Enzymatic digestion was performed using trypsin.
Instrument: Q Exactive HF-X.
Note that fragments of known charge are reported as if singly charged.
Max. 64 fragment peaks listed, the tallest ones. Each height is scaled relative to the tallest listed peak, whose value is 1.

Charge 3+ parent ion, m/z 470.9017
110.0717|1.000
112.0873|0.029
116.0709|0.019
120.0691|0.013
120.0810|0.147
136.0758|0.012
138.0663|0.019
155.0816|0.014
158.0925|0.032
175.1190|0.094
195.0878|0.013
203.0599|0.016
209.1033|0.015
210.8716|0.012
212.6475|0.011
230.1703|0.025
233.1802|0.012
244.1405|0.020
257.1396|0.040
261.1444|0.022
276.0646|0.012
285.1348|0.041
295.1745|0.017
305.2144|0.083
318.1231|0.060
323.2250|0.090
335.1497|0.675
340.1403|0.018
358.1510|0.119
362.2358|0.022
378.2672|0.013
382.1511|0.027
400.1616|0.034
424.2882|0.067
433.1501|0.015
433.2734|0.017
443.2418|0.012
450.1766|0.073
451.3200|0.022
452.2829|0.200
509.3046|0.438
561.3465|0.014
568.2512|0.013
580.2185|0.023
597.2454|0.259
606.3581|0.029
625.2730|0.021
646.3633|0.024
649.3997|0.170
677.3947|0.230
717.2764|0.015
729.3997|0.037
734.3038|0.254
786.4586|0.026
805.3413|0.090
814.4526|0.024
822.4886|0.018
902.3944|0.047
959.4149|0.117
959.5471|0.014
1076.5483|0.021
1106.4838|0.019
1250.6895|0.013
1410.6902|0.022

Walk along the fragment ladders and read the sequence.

Precursor: m/z 470.9017; charge: 3+; neutral mass: 1409.683 Da.

Series: y; read from: C-terminus; start: water plus a proton (19.018):
y1 175.1190: +156.1012 = R
y2 335.1497: +160.0307 = C(+57.02)
y3 450.1766: +115.0269 = D
y4 597.2454: +147.0688 = F
y5 734.3038: +137.0584 = H
y6 805.3413: +71.0375 = A
y7 902.3944: +97.0531 = P
y8 959.4149: +57.0205 = G
End of the y ladder to MH+: 451.28 = F with the terminal +304.21

b ions read from the N-terminal end; the starting point is a proton (1.007):
b1 452.2829: +451.2756 = F with the terminal +304.21
b2 509.3046: +57.0217 = G
b3 606.3581: +97.0535 = P
b4 677.3947: +71.0366 = A
b5 814.4526: +137.0579 = H
b7 1076.5483: +262.0957 = perhaps D + F, or M + M (order unknown)
How far from the last b ion to MH+ minus water? 316.13 = perhaps C(+57.02) + R (order unknown)

The matched sequence, [TMTpro]-FGPAHFDC[Carbamidomethyl]R, has a theoretical mass of 1409.683 Da.

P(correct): 99%
Fragment matches: immonium H 110.07, y2+ 335.15, b2+ 509.30, y4+ 597.25, y5+ 734.30, b4+ 677.39, b1+ 452.28, a4+ 649.40, immonium F 120.08, y8+ 959.41, y1+ 175.12, y6+ 805.34, whole tag 305.21, y3+ 450.18, a1+ 424.29, y2-NH3+ 318.12, y7+ 902.39, HF internal 285.13, HF-CO internal 257.14, HFD internal 400.16, y1-NH3+ 158.09, b3+ 606.36, immonium R-NH3 112.09, a5+ 786.46, b5+ 814.45, y4-NH3+ 580.22, parent+ 1410.69, b7+ 1076.55, y5-NH3+ 717.28, AH internal 209.10, y3-NH3+ 433.15, GP internal 155.08, PAHFD internal 568.25, DC[Carbamidomethyl] internal 276.06